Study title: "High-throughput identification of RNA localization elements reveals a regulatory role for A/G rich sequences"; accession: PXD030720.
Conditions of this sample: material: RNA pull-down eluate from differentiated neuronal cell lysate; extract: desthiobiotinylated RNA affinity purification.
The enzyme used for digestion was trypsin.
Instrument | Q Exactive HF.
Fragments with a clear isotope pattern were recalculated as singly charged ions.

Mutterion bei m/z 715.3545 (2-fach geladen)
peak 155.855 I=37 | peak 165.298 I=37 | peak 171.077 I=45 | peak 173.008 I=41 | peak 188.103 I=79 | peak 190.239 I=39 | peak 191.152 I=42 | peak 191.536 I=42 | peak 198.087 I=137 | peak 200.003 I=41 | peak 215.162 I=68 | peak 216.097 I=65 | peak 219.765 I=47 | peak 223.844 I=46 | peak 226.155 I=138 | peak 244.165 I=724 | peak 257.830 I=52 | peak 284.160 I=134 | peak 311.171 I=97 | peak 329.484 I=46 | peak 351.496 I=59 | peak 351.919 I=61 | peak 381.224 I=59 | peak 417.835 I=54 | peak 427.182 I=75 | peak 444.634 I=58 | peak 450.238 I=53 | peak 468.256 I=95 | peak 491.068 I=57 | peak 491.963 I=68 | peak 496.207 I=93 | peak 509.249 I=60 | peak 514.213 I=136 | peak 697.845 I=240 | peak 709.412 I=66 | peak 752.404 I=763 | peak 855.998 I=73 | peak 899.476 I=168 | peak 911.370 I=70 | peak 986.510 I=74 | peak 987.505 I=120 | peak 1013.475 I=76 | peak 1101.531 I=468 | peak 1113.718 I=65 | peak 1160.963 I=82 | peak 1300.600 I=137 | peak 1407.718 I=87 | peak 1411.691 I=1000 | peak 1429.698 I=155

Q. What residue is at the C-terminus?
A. K (lysine).

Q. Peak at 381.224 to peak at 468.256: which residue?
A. The gap is 87.032, which matches serine (S), residue mass 87.032.

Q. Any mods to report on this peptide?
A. No, there is none to report.

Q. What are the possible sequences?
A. QSIDSFGQVSHPK
Probability: 99%

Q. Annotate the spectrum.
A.
188.103: a2
198.087: b2-18
216.097: b2
226.155: y2-18
244.165: y2
311.171: b3-18
381.224: y3
427.182: b4-17
450.238: y8^2
468.256: y4
514.213: b5-17
752.404: y7
899.476: y8
986.510: y9
1101.531: y10
1429.698: precursor

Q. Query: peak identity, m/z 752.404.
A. m/z 752.404 represents y7, namely the last 7 residues (GQVSHPK), charge 1+.